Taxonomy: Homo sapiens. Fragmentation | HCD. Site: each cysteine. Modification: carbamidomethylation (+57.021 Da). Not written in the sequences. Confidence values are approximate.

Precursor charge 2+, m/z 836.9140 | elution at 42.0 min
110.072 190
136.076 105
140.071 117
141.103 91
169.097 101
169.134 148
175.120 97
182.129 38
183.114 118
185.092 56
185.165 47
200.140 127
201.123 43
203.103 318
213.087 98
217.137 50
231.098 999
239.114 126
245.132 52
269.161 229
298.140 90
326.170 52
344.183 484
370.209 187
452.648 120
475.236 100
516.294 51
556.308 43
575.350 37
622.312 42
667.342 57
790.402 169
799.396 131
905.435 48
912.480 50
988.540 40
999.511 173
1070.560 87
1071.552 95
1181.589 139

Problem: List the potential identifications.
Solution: TELMQASLDQSVTHL
Conf.: 0.99

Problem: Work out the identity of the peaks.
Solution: [(231.098, "b2"), (344.183, "b3"), (203.103, "a2"), (269.161, "y2"), (110.072, "imm. H"), (370.209, "y3"), (999.511, "y9"), (1181.589, "y11-NH3"), (799.396, "y7"), (239.114, "internal-TH"), (183.114, "internal-SL-H2O"), (213.087, "b2-H2O"), (667.342, "y6-NH3"), (326.170, "b3-H2O"), (245.132, "internal-LM"), (217.137, "internal-LM-CO"), (912.480, "y8"), (556.308, "y5"), (201.123, "internal-SL")]

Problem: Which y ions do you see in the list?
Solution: y2, y3, y5, y7, y8 and y9.

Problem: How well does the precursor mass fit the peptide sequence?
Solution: Error -0.2 ppm vs. calculated m/z 836.9142.